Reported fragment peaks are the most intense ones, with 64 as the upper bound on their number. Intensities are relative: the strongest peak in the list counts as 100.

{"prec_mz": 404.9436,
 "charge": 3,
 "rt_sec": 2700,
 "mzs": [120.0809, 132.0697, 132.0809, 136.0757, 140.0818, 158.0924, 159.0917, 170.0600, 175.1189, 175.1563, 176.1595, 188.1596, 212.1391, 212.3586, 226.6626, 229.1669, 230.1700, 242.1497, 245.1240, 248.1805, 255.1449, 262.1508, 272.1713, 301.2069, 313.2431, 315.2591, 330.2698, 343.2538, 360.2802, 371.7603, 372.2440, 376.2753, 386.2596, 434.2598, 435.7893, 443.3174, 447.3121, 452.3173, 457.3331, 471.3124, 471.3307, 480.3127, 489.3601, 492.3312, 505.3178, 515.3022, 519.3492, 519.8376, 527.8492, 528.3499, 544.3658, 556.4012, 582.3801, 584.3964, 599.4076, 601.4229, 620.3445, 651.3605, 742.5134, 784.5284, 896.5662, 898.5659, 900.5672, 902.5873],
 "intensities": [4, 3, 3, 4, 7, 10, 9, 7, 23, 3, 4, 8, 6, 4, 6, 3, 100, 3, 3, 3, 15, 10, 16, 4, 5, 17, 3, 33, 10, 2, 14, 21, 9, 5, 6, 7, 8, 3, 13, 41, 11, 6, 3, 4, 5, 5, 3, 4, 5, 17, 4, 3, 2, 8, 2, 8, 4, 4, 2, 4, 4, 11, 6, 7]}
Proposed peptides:
#1 (tmt)-LGAIPK(tmt)R (prob. 0.45)
#2 (tmt)-LGAIK(tmt)PR (prob. 0.35)
#3 (tmt)-LGAK(tmt)PLR (prob. 0.05)
Measured neutral mass: 1211.809 Da
Interpreted peaks under the best match: y1-NH3 (158.0924) | y1 (175.1189) | intact tag (230.1700) | internal-GAI (242.1497) | a1 (315.2591) | b1 (343.2538) | y4 2+ (371.7603) | y6 2+ (435.7893) | a3 (443.3174) | b3 (471.3124) | a4 (556.4012) | b4 (584.3964) | y4 (742.5134)

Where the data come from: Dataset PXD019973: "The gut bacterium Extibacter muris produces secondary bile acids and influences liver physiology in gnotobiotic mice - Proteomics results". Sample from Mus musculus. Enzyme used for proteolysis: trypsin. Tandem mass spectra were obtained on Q Exactive HF.